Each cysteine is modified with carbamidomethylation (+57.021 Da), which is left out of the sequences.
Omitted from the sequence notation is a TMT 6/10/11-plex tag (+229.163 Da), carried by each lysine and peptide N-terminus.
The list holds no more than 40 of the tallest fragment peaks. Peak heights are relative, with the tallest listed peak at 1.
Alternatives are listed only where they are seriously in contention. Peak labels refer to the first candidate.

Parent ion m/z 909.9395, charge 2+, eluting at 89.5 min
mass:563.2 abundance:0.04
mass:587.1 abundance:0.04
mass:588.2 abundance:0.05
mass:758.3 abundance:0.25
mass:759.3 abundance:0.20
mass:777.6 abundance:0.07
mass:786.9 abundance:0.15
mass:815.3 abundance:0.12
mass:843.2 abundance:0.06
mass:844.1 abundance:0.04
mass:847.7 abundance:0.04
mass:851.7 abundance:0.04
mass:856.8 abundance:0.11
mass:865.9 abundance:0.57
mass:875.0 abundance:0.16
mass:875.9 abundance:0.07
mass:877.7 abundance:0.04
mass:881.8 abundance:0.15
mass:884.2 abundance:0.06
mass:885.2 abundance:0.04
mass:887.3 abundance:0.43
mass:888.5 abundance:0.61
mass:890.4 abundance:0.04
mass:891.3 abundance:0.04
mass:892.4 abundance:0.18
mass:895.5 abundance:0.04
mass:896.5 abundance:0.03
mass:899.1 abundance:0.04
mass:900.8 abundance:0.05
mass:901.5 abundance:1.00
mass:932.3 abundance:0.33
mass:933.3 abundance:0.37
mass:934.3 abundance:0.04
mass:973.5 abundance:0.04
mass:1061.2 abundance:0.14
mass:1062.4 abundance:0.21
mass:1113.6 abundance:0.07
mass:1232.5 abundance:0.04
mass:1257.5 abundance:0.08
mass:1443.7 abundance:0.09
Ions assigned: y5+ 563.2, y9+ 932.3, y10+ +E 1061.2, b4+ 588.2, b6+ +AV 758.3, b7+ +E 887.3, precursor-H2O++ 900.8
Shortlist:
1. VSN[Deamidated]GAVEPQGSWEGTA (0.55)
2. another sequence or form (0.45)
Precursor neutral mass: 1817.864 Da

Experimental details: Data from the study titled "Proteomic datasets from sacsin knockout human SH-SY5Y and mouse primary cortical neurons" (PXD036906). organism=Mus musculus. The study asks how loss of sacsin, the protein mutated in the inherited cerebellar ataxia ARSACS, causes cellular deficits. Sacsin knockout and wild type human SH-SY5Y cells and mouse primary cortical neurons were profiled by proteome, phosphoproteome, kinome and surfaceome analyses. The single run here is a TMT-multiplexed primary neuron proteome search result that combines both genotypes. The digesting enzyme was trypsin. Acquired with CID fragmentation. Fragment tolerance: 0.5 m/z.